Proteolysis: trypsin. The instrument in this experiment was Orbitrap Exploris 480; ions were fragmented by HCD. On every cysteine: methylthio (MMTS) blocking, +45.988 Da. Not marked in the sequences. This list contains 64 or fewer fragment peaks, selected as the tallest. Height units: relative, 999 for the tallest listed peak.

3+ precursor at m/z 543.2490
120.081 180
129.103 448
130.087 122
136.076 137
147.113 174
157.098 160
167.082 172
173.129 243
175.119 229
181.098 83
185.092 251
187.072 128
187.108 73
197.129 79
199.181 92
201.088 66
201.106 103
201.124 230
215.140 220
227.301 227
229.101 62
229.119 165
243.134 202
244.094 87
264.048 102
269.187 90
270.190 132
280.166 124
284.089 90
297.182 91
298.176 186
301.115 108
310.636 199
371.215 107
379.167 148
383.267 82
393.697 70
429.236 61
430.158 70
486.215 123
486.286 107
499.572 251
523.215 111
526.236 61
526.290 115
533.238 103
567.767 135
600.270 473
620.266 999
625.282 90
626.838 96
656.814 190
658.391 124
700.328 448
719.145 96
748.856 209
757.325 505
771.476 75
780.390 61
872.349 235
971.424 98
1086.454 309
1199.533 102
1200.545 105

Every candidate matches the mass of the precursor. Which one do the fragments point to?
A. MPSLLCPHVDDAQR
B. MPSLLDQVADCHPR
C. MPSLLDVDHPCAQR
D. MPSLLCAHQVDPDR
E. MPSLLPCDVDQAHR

C
Matched b and y ions per candidate: 8 for A, 10 for B, 16 for C, 8 for D and 8 for E.

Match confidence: 99%
Assigned peaks: 175.12 [y1 +R], 523.22 [y4 +CAQ], 620.27 [y5 +P], 310.64 [y5^2], 757.33 [y6 +H], 379.17 [y6^2], 872.35 [y7 +D], 971.42 [y8 +V], 486.22 [y8^2], 1086.45 [y9 +D], 1199.53 [y10 +L], 600.27 [y10^2], 656.81 [y11^2 +L], 700.33 [y12^2 +S], 748.86 [y13^2 +P], 499.57 [y13^3], 229.10 [b2 +MP], 201.11 [a2], 157.10 [internal PS-CO], 167.08 [internal PS-H2O], 173.13 [internal SL-CO], 185.09 [internal PS], 201.12 [internal SL], 229.12 [internal LD], 280.17 [internal PSL-H2O], 298.18 [internal PSL], 429.24 [internal SLLD], 526.29 [internal PSLLD], 1200.55 [y10 isotope]